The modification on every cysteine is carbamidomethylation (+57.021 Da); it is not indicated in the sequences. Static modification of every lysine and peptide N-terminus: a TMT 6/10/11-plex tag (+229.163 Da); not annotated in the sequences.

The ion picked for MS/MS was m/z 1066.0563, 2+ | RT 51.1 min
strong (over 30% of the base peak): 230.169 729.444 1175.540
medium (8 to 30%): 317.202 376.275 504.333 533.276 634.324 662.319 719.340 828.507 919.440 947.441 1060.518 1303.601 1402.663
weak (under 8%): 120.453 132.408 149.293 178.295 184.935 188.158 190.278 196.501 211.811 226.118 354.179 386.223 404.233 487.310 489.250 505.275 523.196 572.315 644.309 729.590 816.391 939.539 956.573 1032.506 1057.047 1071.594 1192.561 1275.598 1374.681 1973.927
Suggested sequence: SSEEGPMLDQVPQQK
Probability correct: 0.99
Could also be: none
Modifications: only the fixed ones
Molecular formula: C85[13C]8H153N21[15N]2O31S
Calculated mass: 2130.1033 Da
Explained intensity: 88%
Bond coverage: 13 of 14
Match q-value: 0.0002
Labelled peaks: y1 = 376.28, y2 = 504.33, y4 = 729.44, y5 = 828.51, y6 = 956.57, y7 = 1071.59, b1 = 317.20, b2 = 404.23, b3 = 533.28, b4 = 662.32, b5 = 719.34, b6 = 816.39, b7 = 947.44, b8 = 1060.52, b9 = 1175.54, b10 = 1303.60, b11 = 1402.66, y2-17 = 487.31, y6-17 = 939.54, b2-18 = 386.22, b4-18 = 644.31, a3 = 505.28, a4 = 634.32, a7 = 919.44, a10 = 1275.60, a11 = 1374.68, p-18^2 = 1057.05, internal-PQ = 226.12, internal-PQQ = 354.18, intact tag = 230.17

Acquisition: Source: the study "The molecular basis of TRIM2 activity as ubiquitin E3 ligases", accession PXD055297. Species listed for the study: Homo sapiens and Mus musculus. Digestion enzyme: trypsin. Ions fragmented via HCD.